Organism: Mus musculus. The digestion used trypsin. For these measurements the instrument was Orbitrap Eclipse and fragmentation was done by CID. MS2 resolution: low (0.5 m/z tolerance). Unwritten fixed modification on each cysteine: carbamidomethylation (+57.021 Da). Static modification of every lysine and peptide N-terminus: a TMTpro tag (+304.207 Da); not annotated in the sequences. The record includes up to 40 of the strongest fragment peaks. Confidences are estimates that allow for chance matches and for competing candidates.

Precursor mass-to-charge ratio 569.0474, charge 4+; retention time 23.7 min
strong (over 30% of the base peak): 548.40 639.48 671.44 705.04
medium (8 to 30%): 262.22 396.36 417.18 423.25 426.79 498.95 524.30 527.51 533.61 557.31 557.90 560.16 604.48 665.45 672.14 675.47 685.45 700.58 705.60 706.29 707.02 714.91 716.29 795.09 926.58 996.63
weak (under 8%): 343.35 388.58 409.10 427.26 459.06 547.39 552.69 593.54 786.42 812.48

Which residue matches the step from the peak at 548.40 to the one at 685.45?
Measured gap 137.05 versus residue mass 137.06: a match to histidine (H).

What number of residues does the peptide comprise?
It contains 14 residues.

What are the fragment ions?
262.22,y2
604.48,y5
675.47,y6
812.48,y7
996.63,y9
498.95,y9++
714.91,y10++
795.09,y11++
548.40,b2
685.45,b3
343.35,b3++
423.25,b4++
639.48,b5++
671.44,b12+++
700.58,b13+++

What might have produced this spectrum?
QDHCKPSHAVNESR, 0.99